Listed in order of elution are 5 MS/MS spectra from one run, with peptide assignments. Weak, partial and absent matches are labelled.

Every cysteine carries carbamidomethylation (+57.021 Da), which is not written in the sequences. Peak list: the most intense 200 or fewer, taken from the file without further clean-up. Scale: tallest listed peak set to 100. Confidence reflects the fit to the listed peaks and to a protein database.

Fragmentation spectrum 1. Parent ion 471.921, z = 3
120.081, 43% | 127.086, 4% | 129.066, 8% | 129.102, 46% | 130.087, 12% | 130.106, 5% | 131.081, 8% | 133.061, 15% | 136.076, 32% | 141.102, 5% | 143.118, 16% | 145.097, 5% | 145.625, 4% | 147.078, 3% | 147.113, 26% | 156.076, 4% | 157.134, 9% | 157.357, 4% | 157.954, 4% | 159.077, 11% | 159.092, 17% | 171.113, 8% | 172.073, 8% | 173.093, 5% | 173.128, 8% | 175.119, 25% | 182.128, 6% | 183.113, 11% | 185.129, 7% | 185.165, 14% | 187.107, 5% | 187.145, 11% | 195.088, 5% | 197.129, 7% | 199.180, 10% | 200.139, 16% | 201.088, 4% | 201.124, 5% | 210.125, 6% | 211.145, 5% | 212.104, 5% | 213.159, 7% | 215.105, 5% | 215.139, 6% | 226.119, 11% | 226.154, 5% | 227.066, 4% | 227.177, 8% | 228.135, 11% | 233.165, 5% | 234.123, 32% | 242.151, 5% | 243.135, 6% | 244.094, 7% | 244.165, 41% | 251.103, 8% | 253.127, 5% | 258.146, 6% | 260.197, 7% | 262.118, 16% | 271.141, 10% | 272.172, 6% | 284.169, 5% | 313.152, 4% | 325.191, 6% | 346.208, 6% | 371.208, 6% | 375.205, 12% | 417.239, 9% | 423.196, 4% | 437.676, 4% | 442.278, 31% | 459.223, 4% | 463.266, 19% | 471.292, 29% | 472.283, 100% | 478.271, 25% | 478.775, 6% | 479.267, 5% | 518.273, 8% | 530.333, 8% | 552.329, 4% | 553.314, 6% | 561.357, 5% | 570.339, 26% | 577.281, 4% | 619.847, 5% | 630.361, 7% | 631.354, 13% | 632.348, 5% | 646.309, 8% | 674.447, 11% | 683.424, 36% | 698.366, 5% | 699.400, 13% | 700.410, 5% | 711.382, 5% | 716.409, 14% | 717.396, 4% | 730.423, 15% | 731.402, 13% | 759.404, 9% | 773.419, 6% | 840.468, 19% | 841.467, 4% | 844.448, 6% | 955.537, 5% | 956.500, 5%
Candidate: ASQTAPQVLFSHK
Estimated probability: 99%
Modifications: none; Residues the ladder does not order: A1-S2, Q3-A5, P6-Q7
Marked peaks: 147.113 [y1], 284.169 [y2], 371.208 [y3], 518.273 [y4], 631.354 [y5], 730.423 [y6], 955.537 [y8], 478.271 [y8(2+)], 159.077 [b2], 459.223 [b5], 129.102 [y1-H2O], 130.087 [y1-NH3], 840.468 [y7-H2O], 131.081 [a2], 120.081 [imm. F], 130.106 [y1-H2O+i], 478.775 [y8(2+)+i], 841.467 [y7-H2O+i]

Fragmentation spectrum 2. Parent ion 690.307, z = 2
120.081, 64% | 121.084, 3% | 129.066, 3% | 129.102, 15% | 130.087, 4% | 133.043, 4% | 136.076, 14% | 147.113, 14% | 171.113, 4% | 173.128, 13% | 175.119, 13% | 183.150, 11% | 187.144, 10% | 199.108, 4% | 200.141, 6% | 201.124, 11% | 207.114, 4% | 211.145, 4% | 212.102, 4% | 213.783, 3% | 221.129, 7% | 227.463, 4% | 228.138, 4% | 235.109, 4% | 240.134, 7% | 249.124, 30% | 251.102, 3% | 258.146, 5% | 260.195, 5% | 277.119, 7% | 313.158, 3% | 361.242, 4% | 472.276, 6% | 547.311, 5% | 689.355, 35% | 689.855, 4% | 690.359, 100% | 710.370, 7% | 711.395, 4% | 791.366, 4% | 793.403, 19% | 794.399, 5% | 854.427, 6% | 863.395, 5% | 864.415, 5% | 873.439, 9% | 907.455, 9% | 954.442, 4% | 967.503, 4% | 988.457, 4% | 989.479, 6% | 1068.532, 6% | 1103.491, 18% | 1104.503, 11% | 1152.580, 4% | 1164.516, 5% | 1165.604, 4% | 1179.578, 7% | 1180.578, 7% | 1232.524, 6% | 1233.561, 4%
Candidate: FEDDYYGE[Methyl]SIK
Estimated probability: 75%
Marked peaks: 147.113 [y1], 260.195 [y2], 547.311 [y5], 710.370 [y6], 873.439 [y7], 988.457 [y8], 1103.491 [y9], 1232.524 [y10], 277.119 [b2], 129.102 [y1-H2O], 130.087 [y1-NH3], 472.276 [y4-H2O], 249.124 [a2], 173.128 [int(SI-CO)], 201.124 [int(SI)], 120.081 [imm. F], 136.076 [imm. Y], 121.084 [imm. F+i], 1104.503 [y9+i]

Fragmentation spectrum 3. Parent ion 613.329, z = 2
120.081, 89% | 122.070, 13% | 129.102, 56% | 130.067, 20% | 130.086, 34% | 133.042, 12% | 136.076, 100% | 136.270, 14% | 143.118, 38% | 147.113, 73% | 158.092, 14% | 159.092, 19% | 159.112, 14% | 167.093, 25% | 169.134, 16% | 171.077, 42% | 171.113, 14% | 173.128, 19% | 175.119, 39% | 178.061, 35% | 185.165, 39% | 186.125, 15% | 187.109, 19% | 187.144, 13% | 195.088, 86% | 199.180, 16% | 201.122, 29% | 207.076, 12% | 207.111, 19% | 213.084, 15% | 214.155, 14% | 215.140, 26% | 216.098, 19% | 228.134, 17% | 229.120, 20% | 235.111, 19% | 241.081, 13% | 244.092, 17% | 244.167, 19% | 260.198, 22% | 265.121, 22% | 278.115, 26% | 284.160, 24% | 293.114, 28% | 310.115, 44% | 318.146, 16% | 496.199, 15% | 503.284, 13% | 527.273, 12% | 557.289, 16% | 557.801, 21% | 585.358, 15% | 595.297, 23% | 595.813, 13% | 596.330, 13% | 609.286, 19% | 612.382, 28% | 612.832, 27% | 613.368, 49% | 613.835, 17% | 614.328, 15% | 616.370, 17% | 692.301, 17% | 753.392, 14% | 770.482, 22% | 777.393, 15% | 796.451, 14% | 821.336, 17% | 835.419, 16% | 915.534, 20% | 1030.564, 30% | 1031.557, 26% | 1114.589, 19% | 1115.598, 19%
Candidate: GHDWILNEIK as its M+1 isotope
Estimated probability: 99%
Modifications: none; Residues the ladder does not order: G1-H2, N7-E8
Marked peaks: 147.113 [y1], 260.198 [y2], 503.284 [y4], 616.370 [y5], 915.534 [y7], 1030.564 [y8], 195.088 [b2], 310.115 [b3], 496.199 [b4], 609.286 [b5], 129.102 [y1-H2O], 130.086 [y1-NH3], 167.093 [a2], 159.092 [imm. W]

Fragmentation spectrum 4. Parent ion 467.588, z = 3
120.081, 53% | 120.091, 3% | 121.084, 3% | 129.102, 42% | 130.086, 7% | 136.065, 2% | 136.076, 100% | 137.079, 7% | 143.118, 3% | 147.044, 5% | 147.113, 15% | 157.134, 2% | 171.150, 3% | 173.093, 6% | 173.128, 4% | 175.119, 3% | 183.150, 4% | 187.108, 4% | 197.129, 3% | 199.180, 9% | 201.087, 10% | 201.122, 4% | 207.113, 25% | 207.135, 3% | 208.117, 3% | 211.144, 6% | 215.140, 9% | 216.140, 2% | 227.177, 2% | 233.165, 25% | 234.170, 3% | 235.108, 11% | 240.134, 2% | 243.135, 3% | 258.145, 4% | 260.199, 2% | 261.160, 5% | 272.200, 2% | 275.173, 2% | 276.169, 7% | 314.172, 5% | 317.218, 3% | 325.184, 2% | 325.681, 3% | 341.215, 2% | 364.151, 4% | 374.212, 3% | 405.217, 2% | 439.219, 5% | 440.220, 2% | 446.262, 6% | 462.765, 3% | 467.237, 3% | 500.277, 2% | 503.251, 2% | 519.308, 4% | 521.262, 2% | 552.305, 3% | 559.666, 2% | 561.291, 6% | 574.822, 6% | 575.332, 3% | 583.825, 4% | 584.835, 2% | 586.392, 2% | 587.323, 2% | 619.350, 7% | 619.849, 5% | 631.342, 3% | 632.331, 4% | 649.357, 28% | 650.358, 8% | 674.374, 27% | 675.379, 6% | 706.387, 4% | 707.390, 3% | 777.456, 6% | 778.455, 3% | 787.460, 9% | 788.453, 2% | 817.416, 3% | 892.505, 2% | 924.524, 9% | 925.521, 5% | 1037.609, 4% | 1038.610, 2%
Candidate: unidentified

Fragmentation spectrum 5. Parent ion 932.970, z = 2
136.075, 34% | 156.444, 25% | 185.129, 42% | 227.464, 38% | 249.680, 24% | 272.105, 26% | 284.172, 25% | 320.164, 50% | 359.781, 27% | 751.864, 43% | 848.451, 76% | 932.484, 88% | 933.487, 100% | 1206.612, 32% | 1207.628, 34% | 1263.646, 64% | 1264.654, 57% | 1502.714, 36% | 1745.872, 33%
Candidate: LAETWGPNFPIFGDATK as its M+1 isotope
Estimated probability: 90%
Modifications: none; Residues the ladder does not order: L1-A2, E3-W5, P7-F9, P10-K17
Marked peaks: 848.451 [y8], 1206.612 [y11], 1263.646 [y12], 185.129 [b2], 1264.654 [y12+i]

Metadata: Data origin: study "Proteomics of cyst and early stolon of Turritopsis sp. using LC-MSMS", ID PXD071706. Cysts and early stolons lysed, reduced/alkylated, proteolytically digested and cleaned up; label-free LC-MS/MS on an Orbitrap instrument; data processed in Proteome Discoverer. Sample conditions: organism: Turritopsis sp; material: early stolon; treatment: mechanical injury. enzyme=trypsin. The measurements used LTQ Orbitrap as the mass spectrometer and HCD for fragmentation.